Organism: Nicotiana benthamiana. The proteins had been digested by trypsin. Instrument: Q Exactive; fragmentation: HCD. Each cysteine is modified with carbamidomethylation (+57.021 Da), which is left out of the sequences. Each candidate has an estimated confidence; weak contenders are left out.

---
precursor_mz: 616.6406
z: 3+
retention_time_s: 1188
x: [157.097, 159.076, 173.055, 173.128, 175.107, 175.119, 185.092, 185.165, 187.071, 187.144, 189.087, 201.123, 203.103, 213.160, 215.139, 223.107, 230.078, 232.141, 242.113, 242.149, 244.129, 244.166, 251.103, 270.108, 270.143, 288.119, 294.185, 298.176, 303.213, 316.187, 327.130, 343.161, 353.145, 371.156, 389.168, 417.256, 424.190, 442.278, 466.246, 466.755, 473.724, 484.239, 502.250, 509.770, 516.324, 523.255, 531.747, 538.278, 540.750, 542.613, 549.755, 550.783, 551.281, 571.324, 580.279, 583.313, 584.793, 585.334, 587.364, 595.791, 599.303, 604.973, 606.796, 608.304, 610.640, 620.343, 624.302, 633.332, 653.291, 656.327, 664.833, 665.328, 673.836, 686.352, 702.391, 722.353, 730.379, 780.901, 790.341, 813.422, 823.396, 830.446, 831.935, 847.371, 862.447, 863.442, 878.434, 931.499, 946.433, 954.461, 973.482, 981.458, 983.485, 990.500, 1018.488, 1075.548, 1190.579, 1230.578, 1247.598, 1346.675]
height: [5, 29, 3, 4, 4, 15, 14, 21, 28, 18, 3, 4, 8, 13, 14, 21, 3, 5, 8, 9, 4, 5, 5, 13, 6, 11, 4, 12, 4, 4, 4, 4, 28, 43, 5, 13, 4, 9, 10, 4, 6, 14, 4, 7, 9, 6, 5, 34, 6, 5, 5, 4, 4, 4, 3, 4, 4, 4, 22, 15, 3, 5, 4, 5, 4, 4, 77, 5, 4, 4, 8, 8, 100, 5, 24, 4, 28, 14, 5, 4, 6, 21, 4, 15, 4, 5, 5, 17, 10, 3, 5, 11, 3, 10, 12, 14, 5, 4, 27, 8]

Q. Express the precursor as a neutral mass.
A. Taking the proton mass 1.00728 off the m/z and then multiplying by 3 gives 1846.900 Da.

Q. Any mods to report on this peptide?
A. No modification to report.

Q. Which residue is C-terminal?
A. R (arginine).

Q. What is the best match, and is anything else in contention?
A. DATTIVGDGSTQDAVNKR (0.99)

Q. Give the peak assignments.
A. 157.10: internal VG, 159.08: a2, 173.06: internal GD, 175.11: internal TT-CO, 175.12: y1, 185.09: internal TT-H2O, 185.17: internal IV-CO, 187.07: b2, 187.14: internal TI-CO, 189.09: internal ST, 203.10: internal TT, 213.16: internal IV, 215.14: internal TI, 230.08: internal GDG, 270.11: b3-H2O, 288.12: b3, 294.19: y5++, 298.18: internal TTI-H2O, 303.21: y2, 316.19: internal TTI, 371.16: b4-H2O, 389.17: b4, 417.26: y3, 484.24: b5-H2O, 502.25: b5, 509.77: y9++, 516.32: y4, 538.28: y10++, 583.31: b6-H2O, 587.36: y5, 595.79: y11++, 610.64: precursor-H2O+++, 624.30: y12++, 664.83: y13-H2O++, 665.33: y13-NH3++, 673.84: y13++, 702.39: y6, 730.38: y14++, 780.90: y15++, 813.42: y7-NH3, 830.45: y7, 931.50: y8, 1075.55: y10, 1190.58: y11, 1230.58: y12-NH3, 1247.60: y12, 1346.68: y13

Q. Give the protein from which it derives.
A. Chaperonin 60 subunit beta 2, chloroplastic (LOC104237729, A0A1U7XDU4, Nicotiana sylvestris), residues 381 to 398 (shared; other genes: 1).

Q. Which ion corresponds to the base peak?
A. At m/z 673.836: y13++, corresponding to the last 13 residues (VGDGSTQDAVNKR), charge 2+.

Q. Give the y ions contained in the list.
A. y1, y2, y3, y4, y5, y6, y7, y8, y9, y10, y11, y12, y13, y14 and y15.

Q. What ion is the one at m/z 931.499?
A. m/z: 931.499 | Ion: y8 | Description: the last 8 residues (TQDAVNKR), charge 1+